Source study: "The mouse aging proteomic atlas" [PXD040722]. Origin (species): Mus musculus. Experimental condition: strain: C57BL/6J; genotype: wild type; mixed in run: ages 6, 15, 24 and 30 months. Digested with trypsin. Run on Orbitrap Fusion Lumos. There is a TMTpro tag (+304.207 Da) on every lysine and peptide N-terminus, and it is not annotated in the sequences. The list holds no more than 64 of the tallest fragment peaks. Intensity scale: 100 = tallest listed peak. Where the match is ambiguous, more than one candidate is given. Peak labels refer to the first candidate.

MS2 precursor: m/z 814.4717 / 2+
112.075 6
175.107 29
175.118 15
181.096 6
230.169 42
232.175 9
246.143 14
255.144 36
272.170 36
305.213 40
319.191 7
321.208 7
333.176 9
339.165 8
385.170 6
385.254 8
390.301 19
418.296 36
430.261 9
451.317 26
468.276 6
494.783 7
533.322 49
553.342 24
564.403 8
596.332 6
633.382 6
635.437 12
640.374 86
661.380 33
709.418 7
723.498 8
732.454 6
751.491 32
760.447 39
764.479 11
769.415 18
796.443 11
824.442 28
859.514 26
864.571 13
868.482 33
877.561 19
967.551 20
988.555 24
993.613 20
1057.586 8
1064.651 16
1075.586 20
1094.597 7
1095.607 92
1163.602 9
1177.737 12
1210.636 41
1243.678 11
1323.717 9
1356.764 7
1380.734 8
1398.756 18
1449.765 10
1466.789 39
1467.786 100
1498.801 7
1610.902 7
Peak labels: y1 175.118, y2 272.170, y3 385.254, y5 553.342, y6 640.374, y7 769.415, y8 868.482, y9 967.551, y10 1095.607, y11 1210.636, b1 418.296, b2 533.322, b3 661.380, b4 760.447, b5 859.514, b6 988.555, b7 1075.586, b9 1243.678, b10 1356.764, y2-NH3 255.144, b7-H2O 1057.586, a1 390.301, a3 633.382, a4 732.454, internal ESPA 385.170, tag ion 305.213
Call: LDQVVESPAIPR
Estimated probability: 99%
Alternative assignments: nothing close
PTMs: only the fixed ones | Bonds covered: 10 of 11 | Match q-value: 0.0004 | Species: Mus musculus | Neutral mass: 1626.929 Da | Order not fixed by the main ion series: P8-A9